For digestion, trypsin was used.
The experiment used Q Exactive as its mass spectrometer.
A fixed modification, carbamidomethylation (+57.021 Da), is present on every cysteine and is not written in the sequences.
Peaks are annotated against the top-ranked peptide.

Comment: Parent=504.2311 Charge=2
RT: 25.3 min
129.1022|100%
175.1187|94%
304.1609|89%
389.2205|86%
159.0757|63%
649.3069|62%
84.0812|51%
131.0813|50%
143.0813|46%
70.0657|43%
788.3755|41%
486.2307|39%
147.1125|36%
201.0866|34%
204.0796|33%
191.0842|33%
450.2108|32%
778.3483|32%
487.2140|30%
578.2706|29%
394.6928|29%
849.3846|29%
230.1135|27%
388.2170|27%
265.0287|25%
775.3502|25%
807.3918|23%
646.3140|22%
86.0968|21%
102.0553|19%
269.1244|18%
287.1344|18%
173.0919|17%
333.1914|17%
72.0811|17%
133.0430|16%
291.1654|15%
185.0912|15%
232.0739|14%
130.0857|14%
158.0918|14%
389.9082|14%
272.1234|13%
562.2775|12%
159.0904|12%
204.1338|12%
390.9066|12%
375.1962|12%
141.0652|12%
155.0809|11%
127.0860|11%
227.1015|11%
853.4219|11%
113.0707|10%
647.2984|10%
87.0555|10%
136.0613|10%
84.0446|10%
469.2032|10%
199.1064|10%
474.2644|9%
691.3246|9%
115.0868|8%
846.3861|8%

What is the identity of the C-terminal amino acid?
That is arginine (R).

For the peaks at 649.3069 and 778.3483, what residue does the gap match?
Gap: 129.0414 | Match: glutamate (E) | Residue mass: 129.0426

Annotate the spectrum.
mz,ion
175.1187,y1
450.2108,y4
578.2706,y5
649.3069,y6
778.3483,y7
849.3846,y8
159.0757,b2
230.1135,b3
158.0918,y1-17
141.0652,b2-18
131.0813,a2
272.1234,int. AAE
84.0446,immonium E-18
102.0553,immonium E

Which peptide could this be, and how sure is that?
- SAAEAQGMSR (confidence 0.99)

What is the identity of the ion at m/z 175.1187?
m/z 175.1187 is y1: the last residue (R), charge 1+.

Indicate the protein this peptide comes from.
Complexin-3 (CPLX3, G7MY72, Macaca mulatta), residues 32 to 41; the same sequence is also encoded elsewhere (other genes: 1).